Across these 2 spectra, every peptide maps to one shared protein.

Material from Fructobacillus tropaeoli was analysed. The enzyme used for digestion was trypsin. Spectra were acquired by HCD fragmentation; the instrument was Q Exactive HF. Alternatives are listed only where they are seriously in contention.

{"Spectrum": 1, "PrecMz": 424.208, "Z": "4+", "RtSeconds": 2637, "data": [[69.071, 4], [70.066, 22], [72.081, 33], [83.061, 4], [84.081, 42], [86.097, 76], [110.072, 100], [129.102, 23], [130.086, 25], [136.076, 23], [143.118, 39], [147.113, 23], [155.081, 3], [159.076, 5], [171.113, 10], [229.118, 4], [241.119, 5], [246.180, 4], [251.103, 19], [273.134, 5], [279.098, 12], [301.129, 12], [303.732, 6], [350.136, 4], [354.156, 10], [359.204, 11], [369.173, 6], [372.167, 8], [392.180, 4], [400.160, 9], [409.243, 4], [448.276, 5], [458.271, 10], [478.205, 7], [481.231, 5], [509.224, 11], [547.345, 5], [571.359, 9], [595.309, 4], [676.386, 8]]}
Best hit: HYAHIDAPGHADYVK, probability 0.99
Peak annotations: [(110.072, "imm. H"), (86.097, "imm. L/I"), (84.081, "imm. K-NH3"), (72.081, "imm. V"), (130.086, "y1-NH3"), (147.113, "y1"), (129.102, "y1-H2O"), (136.076, "imm. Y"), (70.066, "imm. P"), (251.103, "int(DY-CO)"), (279.098, "int(DY)"), (301.129, "b2"), (509.224, "b4"), (354.156, "b3-H2O"), (372.167, "b3"), (478.205, "int(PGHAD)"), (369.173, "b6++"), (481.231, "a4"), (273.134, "a2"), (229.118, "int(ID)"), (595.309, "y5"), (409.243, "y3"), (350.136, "int(ADY)"), (246.180, "y2"), (155.081, "int(PG)")]

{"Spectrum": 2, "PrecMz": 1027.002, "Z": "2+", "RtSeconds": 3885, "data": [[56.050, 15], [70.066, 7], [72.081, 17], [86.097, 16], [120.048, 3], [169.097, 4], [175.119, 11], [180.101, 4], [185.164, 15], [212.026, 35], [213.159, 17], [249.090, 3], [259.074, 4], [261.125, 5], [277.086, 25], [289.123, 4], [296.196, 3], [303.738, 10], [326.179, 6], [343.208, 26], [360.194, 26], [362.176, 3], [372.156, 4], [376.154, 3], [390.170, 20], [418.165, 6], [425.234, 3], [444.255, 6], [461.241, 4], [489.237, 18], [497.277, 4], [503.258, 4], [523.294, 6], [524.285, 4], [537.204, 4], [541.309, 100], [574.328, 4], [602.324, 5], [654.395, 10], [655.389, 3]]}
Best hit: VIM[Oxidation]ELM[Oxidation]DAVDSYIPTPAR, probability 0.99
Peak annotations: [(541.309, "y5"), (360.194, "b3"), (343.208, "y3"), (277.086, "int(M[Oxidation]E)"), (390.170, "int(IM[Oxidation]E)"), (489.237, "b4"), (72.081, "imm. V"), (213.159, "b2"), (86.097, "imm. L/I"), (185.164, "a2"), (175.119, "y1"), (654.395, "y6"), (70.066, "imm. P"), (326.179, "y3-NH3"), (444.255, "y4"), (523.294, "y5-H2O"), (602.324, "b5"), (261.125, "int(IM[Oxidation])"), (372.156, "int(IM[Oxidation]E-H2O)"), (461.241, "a4"), (169.097, "int(PA)"), (574.328, "a5"), (524.285, "y5-NH3"), (259.074, "int(M[Oxidation]E-H2O)"), (537.204, "int(M[Oxidation]ELM[Oxidation])"), (296.196, "b3-CH4SO"), (249.090, "int(M[Oxidation]E-CO)"), (376.154, "int(LM[Oxidation]D)")]

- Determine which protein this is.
  Elongation factor Tu (tuf, A0A3F3H228).

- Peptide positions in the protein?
  HYAHIDAPGHADYVK (76-90), VIMELMDAVDSYIPTPAR (188-205).

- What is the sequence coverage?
  8% of the protein: 33 of 395 residues.